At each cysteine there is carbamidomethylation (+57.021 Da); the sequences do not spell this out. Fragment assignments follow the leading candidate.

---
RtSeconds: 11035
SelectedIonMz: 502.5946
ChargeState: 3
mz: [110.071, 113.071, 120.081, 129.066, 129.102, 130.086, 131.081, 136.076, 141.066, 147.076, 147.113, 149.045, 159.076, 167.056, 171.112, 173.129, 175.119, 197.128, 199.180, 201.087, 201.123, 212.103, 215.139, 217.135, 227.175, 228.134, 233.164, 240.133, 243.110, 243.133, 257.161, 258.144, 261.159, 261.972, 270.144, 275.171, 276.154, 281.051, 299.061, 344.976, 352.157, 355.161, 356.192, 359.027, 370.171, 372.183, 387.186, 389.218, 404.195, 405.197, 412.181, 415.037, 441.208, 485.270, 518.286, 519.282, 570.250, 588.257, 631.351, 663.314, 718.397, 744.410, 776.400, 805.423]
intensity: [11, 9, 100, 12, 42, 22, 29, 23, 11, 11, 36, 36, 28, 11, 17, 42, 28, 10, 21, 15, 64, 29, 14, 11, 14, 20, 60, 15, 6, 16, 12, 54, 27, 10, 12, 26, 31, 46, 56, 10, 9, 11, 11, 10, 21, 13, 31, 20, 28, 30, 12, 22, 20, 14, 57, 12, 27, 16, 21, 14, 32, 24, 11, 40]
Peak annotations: 147.113 y1; 276.154 y2; 405.197 y3; 518.286 y4; 718.397 y6; 805.423 y7; 159.076 b2; 588.257 b7; 129.102 y1-H2O; 130.086 y1-NH3; 258.144 y2-H2O; 387.186 y3-H2O; 141.066 b2-H2O; 212.103 b3-H2O; 370.171 b5-H2O; 441.208 b6-H2O; 570.250 b7-H2O; 131.081 a2
Top candidate: ASAGTAEISSIIEEK - confident, 99%
Modifications: none
Elemental formula: C63H108N16O26
Calculated monoisotopic mass: 1504.7621 Da
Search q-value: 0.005
Protein: ATPase F1/V1/A1 complex alpha/beta subunit N-terminal domain-containing protein (TRIADDRAFT_9810, B3SF47)
Location: 24-38
Measured neutral mass: 1504.762 Da
Cleavage: one end was not made by the enzyme

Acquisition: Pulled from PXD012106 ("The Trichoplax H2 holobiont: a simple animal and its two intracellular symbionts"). Source organism: Trichoplax sp. H2. Recorded for this sample: material: whole animals. The protease here was trypsin. Instrument: Q Exactive; fragmentation: HCD.